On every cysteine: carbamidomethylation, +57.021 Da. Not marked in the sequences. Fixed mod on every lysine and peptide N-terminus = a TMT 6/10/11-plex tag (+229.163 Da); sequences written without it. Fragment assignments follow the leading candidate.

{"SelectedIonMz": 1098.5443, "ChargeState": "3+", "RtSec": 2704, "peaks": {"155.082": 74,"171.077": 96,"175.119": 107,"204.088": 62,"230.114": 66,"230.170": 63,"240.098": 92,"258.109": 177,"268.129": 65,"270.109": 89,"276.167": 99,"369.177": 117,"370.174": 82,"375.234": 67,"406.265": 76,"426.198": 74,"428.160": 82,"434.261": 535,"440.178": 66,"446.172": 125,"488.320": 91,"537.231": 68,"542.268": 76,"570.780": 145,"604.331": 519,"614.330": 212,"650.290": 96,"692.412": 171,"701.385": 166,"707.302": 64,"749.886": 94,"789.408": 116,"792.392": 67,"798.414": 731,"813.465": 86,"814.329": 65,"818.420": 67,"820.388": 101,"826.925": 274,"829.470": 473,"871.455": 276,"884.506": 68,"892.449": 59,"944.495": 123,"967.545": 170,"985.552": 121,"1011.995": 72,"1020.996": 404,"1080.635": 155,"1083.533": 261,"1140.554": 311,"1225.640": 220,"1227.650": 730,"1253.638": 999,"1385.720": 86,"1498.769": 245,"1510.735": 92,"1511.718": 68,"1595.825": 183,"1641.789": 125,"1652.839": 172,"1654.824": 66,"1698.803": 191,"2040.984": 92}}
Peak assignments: 155.082: internal-GP, 171.077: internal-P(+15.99)G, 175.119: y1, 230.170: whole tag, 240.098: internal-P(+15.99)GS-H2O, 258.109: internal-P(+15.99)GS, 268.129: internal-P(+15.99)GP, 270.109: internal-GPD, 276.167: y2, 369.177: internal-PP(+15.99)GT, 375.234: y3, 406.265: a2, 434.261: b2, 440.178: internal-P(+15.99)GPDG, 446.172: internal-P(+15.99)GSMG, 488.320: y4, 537.231: internal-PP(+15.99)GPDG, 604.331: b4, 614.330: y11^2, 692.412: y6, 701.385: b5, 749.886: y14^2, 789.408: y15-H2O^2, 798.414: y15^2, 826.925: y16^2, 829.470: y7, 871.455: b7, 892.449: y17^2, 944.495: y8, 1011.995: y20-H2O^2, 1020.996: y20^2, 1083.533: b9, 1140.554: b10, 1225.640: a11, 1227.650: y11, 1253.638: b11, 1385.720: y13, 1498.769: y14, 1510.735: b14, 1595.825: y15, 1641.789: b15, 1652.839: y16, 1698.803: b16, 2040.984: y20
Possible peptides: {"GFP(+15.99)GPP(+15.99)GPDGLP(+15.99)GSMGPP(+15.99)GTPSVDHGFLVTR": "70%"}
Neutral mass: 3292.611 Da

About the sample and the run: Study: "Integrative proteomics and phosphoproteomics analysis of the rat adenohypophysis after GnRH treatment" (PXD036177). Sample species: Rattus norvegicus. Conditions of this sample: material: adenohypophysis; multiplexed conditions: negative control and GnRH (gonadorelin) treated. Peptides were produced with trypsin as the protease. MS2 spectra: HCD, acquired on Q Exactive HF.